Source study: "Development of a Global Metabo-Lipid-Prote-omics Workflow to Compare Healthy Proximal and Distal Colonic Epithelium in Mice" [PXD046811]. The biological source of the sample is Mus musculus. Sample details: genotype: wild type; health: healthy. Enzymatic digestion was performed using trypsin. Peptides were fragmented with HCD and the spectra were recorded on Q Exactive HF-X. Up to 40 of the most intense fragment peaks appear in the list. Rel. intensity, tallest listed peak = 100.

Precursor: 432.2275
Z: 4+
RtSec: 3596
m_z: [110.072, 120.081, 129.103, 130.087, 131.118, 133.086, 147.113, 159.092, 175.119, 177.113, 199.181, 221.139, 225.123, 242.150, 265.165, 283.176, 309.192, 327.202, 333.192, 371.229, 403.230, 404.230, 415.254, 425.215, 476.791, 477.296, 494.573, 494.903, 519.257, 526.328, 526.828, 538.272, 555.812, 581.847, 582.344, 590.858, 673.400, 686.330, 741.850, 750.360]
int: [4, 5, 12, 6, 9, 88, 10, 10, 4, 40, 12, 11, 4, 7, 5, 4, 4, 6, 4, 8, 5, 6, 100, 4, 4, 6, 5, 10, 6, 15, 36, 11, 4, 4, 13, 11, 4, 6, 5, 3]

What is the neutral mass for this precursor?
Neutral mass = 4 × (m/z − 1.00728) = 1724.881 Da.

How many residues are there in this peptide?
Length: 14 residues.

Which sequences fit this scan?
1) LLQDHTKEELDAWK	99%

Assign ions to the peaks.
immonium H 110.072, y1-H2O 129.103, y1-NH3 130.087, y1 147.113, immonium W 159.092, a2 199.181, y2 333.192, y3 404.230, y4 519.257, y13³⁺ 538.272, y11²⁺ 686.330, y12-NH3²⁺ 741.850, y12²⁺ 750.360

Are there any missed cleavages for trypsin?
The sequence shows 1: after K7.